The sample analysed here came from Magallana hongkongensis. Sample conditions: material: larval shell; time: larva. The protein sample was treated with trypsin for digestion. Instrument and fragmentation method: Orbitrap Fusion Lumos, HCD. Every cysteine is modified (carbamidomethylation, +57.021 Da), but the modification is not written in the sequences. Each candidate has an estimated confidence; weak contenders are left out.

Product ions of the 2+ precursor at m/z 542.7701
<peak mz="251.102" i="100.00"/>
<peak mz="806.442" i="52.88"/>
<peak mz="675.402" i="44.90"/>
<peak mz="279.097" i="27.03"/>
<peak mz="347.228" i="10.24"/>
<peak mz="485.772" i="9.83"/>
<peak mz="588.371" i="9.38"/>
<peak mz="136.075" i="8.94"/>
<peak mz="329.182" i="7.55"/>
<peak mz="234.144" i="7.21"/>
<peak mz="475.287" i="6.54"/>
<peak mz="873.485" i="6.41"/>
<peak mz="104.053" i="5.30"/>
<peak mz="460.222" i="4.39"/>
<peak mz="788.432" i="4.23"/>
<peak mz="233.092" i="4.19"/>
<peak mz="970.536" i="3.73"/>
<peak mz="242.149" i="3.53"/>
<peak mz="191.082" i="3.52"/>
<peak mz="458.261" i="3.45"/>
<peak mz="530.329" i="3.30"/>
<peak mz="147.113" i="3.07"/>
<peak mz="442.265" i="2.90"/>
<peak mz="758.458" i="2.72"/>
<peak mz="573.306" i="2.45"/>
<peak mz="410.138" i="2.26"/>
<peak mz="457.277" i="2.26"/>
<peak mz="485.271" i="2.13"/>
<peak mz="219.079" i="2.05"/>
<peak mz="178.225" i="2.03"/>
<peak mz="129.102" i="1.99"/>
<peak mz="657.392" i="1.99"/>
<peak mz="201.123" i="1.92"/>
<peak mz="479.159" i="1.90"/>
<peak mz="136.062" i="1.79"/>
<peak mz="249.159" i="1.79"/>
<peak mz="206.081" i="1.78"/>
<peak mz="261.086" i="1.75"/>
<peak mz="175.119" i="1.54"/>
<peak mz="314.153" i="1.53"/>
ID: DYMSLQLSK
Assignment confidence: confident, 99%
Calculated mass: 1083.5270 Da | Precursor mass error: -1.3 ppm | Matched intensity: 87% | Bonds covered: 7 of 8
Peak annotations: 147.113 = y_1 | 234.144 = y_2 | 347.228 = y_3 | 475.287 = y_4 | 588.371 = y_5 | 675.402 = y_6 | 806.442 = y_7 | 279.097 = b_2 | 410.138 = b_3 | 129.102 = y_1-H2O | 457.277 = y_4-H2O | 458.261 = y_4-NH3 | 657.392 = y_6-H2O | 788.432 = y_7-H2O | 261.086 = b_2-H2O | 479.159 = b_4-H2O | 251.102 = a_2 | 201.123 = int SL | 219.079 = int MS | 242.149 = int LQ | 329.182 = int SLQ | 442.265 = int SLQL | 460.222 = int MSLQ | 104.053 = imm. M | 136.075 = imm. Y